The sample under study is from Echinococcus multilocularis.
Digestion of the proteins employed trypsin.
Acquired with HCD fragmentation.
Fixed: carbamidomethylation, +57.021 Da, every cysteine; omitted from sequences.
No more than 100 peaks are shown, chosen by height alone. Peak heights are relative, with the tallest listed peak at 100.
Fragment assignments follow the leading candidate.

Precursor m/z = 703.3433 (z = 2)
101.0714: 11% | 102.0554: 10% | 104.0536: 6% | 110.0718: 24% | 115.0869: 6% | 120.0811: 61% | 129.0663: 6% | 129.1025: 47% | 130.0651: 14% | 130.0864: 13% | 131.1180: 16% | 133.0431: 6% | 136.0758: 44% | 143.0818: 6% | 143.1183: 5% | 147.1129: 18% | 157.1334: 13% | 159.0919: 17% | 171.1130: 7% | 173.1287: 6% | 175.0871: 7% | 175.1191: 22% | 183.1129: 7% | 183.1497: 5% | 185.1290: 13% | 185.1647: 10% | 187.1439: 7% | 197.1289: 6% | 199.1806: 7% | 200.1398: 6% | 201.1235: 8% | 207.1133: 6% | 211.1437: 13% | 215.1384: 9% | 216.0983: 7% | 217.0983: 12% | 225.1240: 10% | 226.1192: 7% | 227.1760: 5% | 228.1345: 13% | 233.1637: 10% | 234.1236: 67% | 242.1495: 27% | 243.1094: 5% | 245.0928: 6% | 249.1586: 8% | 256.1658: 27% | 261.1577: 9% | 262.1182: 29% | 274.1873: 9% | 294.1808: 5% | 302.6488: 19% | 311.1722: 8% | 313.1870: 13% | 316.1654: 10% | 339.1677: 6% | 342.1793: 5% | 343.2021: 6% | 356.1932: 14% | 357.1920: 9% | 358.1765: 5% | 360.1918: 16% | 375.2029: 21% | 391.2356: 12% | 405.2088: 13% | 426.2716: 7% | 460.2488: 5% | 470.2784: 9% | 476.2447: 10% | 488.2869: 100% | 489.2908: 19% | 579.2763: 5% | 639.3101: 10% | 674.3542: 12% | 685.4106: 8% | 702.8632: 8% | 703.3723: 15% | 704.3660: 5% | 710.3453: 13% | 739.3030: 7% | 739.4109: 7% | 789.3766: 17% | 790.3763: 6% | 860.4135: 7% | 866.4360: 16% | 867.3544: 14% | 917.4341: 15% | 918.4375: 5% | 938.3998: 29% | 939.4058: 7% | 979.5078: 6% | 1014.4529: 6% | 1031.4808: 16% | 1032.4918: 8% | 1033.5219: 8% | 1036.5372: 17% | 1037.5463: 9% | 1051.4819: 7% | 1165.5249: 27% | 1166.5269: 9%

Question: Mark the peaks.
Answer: 102.0554 imm E, 120.0811 imm F, 129.1025 y1-H2O, 130.0864 y1-NH3, 147.1129 y1, 234.1236 a2, 243.1094 int(NGA), 245.0928 b2-NH3, 262.1182 b2, 294.1808 y2, 342.1793 int(PPF), 356.1932 int(LNGA), 357.1920 b3-H2O, 358.1765 b3-NH3, 375.2029 b3, 391.2356 y3, 470.2784 y4-H2O, 488.2869 y4, 489.2908 y4 M+1, 674.3542 y6, 789.3766 y7, 790.3763 y7 M+1, 860.4135 y8, 917.4341 y9, 918.4375 y9 M+1, 1014.4529 y10-NH3, 1031.4808 y10, 1032.4918 y10 M+1

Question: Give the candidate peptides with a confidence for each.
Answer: NFLNGAN(+0.98)GEPPFK - confident